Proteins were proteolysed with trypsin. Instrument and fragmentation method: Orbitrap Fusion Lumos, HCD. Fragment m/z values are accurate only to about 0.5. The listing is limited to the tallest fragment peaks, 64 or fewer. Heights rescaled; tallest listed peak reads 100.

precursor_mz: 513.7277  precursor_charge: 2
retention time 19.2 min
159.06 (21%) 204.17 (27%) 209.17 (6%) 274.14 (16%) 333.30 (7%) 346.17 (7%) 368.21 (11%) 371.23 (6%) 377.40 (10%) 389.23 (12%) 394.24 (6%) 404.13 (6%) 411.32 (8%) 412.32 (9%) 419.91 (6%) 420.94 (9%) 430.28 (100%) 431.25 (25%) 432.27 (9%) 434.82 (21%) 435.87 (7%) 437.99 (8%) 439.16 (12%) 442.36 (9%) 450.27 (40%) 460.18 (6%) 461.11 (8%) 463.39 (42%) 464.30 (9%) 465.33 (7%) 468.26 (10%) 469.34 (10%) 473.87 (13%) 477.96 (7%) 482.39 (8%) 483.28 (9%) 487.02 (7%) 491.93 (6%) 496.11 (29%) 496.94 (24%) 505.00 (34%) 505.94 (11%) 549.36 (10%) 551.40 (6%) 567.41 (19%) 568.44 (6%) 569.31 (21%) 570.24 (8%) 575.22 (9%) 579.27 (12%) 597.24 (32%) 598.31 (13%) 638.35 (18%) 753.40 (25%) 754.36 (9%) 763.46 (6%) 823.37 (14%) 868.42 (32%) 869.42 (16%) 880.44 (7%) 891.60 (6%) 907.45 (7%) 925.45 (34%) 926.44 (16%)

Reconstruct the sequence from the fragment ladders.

Neutral mass 1025.441 Da (precursor m/z 513.7277, 2+).

The y-ion series, read from the C-terminus, with a start of 19.018 (water plus a proton):
y2 204.17: +185.15 = a mass that would fit A + N, or G + K/Q
y3 333.30: +129.13 = E
y4 430.28: +96.98 = P
y5 567.41: +137.13 = H
y6 638.35: +70.94 = A
y7 753.40: +115.05 = D
y8 868.42: +115.02 = D
y9 925.45: +57.03 = G
From the end of the y ladder to the whole peptide (MH+): 101.00 = T

b ions: N-terminus first, starting mass one proton (1.007):
b2 159.06: +158.05 = a mass that would fit A + S, or G + T
b3 274.14: +115.08 = D
b4 389.23: +115.09 = D
b5 460.18: +70.95 = A
b6 597.24: +137.06 = H
b8 823.37: +226.13 = a mass that would fit E + P, or L/I + L/I
b9 880.44: +57.07 = G
Whole peptide (MH+, less water) minus the last b ion: 128.00 = K/Q

The spectrum matches TGDDAHPEGK, whose calculated mass is 1025.441 Da. Caveat: nothing in these steps tells K from Q.

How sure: 0.99
Ion assignments:
430.28  y4
463.39  y9++
925.45  y9
505.00  p-H2O++
597.24  b6
868.42  y8
204.17  y2
431.25  y4 13C
753.40  y7
569.31  a6
159.06  b2
434.82  y8++
567.41  y5
638.35  y6
869.42  y8 13C
926.44  y9 13C
274.14  b3
823.37  b8
598.31  b6 13C
579.27  b6-H2O
389.23  b4
549.36  y5-H2O
377.40  y7++
754.36  y7 13C
412.32  b8++ or y4-H2O
880.44  b9
907.45  y9-H2O
333.30  y3
371.23  b4-H2O
460.18  b5
568.44  y5 13C